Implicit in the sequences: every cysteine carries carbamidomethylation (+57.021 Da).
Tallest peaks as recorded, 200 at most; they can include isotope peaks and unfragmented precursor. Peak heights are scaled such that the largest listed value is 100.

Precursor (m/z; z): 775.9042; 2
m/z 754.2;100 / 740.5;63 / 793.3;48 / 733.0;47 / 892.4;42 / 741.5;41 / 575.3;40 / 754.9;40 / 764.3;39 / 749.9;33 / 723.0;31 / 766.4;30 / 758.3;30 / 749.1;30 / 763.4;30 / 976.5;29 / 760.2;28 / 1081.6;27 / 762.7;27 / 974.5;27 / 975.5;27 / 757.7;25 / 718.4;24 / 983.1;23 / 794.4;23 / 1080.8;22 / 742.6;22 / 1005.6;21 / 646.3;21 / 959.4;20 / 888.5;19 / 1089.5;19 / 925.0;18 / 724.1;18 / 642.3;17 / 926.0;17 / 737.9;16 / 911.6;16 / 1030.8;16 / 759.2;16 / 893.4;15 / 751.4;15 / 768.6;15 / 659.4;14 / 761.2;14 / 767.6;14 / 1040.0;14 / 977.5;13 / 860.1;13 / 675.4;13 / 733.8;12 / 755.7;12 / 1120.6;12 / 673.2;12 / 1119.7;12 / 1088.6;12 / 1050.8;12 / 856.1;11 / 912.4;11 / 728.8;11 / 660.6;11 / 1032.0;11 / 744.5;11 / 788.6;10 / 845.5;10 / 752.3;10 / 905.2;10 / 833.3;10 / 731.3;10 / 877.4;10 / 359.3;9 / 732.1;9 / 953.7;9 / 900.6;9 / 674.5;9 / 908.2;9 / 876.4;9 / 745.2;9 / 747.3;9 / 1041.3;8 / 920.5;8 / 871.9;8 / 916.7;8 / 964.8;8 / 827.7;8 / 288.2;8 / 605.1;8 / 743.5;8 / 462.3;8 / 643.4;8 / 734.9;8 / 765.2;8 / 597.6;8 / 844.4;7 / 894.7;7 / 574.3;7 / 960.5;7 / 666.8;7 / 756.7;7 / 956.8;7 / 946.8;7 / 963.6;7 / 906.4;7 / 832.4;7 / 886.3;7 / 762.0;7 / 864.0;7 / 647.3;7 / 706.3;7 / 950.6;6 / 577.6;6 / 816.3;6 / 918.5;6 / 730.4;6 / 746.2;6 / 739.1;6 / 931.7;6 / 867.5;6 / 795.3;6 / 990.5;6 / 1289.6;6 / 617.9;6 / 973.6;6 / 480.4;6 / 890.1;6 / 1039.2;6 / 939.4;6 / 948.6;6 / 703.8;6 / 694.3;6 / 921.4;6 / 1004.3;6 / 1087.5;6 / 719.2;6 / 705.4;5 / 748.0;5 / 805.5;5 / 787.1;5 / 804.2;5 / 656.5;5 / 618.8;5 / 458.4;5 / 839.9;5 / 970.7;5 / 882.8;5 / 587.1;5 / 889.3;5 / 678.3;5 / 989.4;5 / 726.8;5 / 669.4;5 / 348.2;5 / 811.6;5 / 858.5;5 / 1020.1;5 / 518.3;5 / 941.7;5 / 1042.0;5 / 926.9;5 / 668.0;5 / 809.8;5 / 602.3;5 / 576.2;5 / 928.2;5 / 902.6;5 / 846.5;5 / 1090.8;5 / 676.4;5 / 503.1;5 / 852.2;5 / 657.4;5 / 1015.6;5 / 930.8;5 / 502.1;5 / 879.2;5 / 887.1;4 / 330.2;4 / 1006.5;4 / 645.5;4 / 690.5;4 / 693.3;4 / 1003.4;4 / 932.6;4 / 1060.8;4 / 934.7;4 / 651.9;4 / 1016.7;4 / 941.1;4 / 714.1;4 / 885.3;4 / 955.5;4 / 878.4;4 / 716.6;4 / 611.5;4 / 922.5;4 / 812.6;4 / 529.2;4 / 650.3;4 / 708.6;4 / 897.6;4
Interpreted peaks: y2 = 288.2, y5 = 575.3, y6 = 646.3, y7 = 793.3, y8 = 892.4, y9 = 1005.6, y10 = 1119.7, b6 = 659.4, b7 = 758.3, b9 = 976.5, b5-NH3 = 529.2, b6-NH3 = 642.3, precursor-H2O^2+ = 766.4, y5 isotope = 576.2, b6-NH3 isotope = 643.4, y6 isotope = 647.3, b7 isotope = 759.2, y7 isotope = 794.4, y8 isotope = 893.4, b9 isotope = 977.5, y9 isotope = 1006.5
ID: GNFLNIVFAGDDIR
Estimated confidence: 99%
Mods: none
Molecular formula: C70H107N19O21
Mass error: +3.2 ppm
Cleavages seen: 7 of 13
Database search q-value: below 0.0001
Order not fixed by the main ion series: G1-L4, G10-D12, I13-R14

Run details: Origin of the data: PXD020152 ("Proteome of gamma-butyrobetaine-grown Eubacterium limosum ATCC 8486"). The sample derives from Eubacterium limosum. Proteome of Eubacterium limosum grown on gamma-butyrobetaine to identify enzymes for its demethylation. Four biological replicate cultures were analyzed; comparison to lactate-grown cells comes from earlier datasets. Sample conditions: strain: ATCC 8486; genome: CP019962.1; material: cells; treatment: gamma-butyrobetaine as growth substrate; dose: 50 mM; medium: defined anaerobic low salt medium. Proteolysis was carried out with trypsin. Data acquired on Orbitrap Fusion. Low-resolution MS/MS; allow 0.5 m/z on fragment masses.